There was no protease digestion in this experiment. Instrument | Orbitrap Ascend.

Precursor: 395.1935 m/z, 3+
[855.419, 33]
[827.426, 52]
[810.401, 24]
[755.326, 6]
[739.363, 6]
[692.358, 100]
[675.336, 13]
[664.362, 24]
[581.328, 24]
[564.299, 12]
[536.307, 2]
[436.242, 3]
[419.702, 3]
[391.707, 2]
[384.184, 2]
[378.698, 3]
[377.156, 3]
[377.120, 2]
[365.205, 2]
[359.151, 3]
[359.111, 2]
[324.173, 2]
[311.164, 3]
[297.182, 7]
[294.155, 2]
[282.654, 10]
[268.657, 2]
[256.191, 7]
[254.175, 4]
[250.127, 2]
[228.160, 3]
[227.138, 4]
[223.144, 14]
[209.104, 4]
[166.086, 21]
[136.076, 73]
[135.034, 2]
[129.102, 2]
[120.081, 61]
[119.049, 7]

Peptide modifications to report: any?
No, nothing to report.

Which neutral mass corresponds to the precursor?
Taking the proton mass 1.00728 off the m/z and then multiplying by 3 gives 1182.559 Da.

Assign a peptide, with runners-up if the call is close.
AHRAQQYYF
Assignment confidence: very high, 99%

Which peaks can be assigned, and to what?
{"166.09": "y1", "209.10": "b2", "365.21": "b3", "436.24": "b4", "564.30": "b5", "282.65": "b5^2", "692.36": "b6", "855.42": "b7", "675.34": "b6-NH3", "419.70": "b7-NH3^2", "536.31": "a5", "664.36": "a6", "827.43": "a7", "120.08": "Imm-F", "136.08": "Imm-Y"}

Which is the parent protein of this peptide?
Spectrin beta chain, non-erythrocytic 1 (SPTBN1, Q01082), residues 1591 to 1599.

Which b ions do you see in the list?
b2, b3, b4, b5, b6 and b7.

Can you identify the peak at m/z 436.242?
The ion b4 gives the peak at m/z 436.242; it corresponds to the first 4 residues (AHRA), charge 1+.